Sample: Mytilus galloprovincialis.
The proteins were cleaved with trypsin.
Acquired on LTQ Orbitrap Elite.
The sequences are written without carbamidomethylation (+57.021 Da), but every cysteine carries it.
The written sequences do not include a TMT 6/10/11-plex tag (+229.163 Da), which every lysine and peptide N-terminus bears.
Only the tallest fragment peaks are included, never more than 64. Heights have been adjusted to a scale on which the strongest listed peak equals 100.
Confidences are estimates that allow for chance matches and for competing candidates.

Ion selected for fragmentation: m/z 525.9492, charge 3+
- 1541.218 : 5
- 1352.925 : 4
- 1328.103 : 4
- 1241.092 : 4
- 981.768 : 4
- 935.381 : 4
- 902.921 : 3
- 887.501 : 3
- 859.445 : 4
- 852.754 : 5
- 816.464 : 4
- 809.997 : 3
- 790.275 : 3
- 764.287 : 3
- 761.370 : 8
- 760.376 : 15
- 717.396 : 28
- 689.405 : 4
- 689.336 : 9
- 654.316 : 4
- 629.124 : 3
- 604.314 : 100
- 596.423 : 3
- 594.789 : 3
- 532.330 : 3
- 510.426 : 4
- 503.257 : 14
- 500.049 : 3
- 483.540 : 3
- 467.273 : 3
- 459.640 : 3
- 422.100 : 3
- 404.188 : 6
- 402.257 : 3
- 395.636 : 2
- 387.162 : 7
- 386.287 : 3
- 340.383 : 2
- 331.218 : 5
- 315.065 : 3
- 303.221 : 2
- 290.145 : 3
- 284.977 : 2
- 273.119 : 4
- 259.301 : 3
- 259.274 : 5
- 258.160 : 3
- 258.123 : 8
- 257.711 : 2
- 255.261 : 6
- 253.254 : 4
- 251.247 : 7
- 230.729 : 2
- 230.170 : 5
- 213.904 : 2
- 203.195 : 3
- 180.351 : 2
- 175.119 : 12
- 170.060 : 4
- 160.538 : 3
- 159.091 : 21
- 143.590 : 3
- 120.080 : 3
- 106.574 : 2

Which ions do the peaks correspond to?
175.12	y1
290.15	y2
404.19	y3
503.26	y4
689.34	y5
760.38	y6
859.45	y7
331.22	b1
402.26	b2
604.31	b4
717.40	b5
816.46	b6
887.50	b7
273.12	y2-NH3
387.16	y3-NH3
303.22	a1
689.41	a5
258.12	internal AW
159.09	Imm-W
230.17	cleaved tag

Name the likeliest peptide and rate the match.
TASDIVAWVNDR (confidence 99%)

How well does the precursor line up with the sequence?
The theoretical m/z is 525.9491, which gives an error of +0.1 ppm.

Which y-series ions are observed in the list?
y1, y2, y3, y4, y5, y6 and y7.